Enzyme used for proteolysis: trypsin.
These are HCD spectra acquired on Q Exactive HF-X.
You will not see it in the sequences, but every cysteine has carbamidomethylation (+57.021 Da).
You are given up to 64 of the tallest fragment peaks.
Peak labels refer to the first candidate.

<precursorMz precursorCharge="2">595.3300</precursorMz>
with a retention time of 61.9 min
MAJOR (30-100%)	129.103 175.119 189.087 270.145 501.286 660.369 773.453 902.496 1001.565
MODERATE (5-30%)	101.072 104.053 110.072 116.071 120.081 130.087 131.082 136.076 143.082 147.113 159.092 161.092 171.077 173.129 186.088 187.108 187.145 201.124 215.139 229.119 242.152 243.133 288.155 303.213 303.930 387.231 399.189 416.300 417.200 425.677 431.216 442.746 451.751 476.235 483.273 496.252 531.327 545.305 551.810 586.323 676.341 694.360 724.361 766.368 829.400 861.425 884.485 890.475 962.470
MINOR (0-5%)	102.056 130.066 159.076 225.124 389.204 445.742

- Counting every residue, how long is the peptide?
  10 amino acid residues.

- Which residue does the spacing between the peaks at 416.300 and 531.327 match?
  The separation is 115.027, consistent with aspartate (D) at residue mass 115.027.

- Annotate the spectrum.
  175.119 = y1 | 303.213 = y2 | 416.300 = y3 | 531.327 = y4 | 660.369 = y5 | 773.453 = y6 | 387.231 = y6++ | 902.496 = y7 | 451.751 = y7++ | 1001.565 = y8 | 501.286 = y8++ | 551.810 = y9++ | 189.087 = b2 | 288.155 = b3 | 417.200 = b4 | 884.485 = y7-H2O | 442.746 = y7-H2O++ | 171.077 = b2-H2O | 270.145 = b3-H2O | 399.189 = b4-H2O | 161.092 = a2 | 389.204 = a4 | 586.323 = parent-H2O++ | 173.129 = internal TV-CO | 201.124 = internal TV | 215.139 = internal EL-CO | 225.124 = internal EL-H2O | 229.119 = internal VE | 243.133 = internal EL | 102.056 = imm(E)

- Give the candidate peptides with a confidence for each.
  STVELEDLKR (prob. 0.90)

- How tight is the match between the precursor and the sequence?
  Calculated m/z 595.3248 implies an error of +8.8 ppm.

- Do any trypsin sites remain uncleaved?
  1 found, after K9.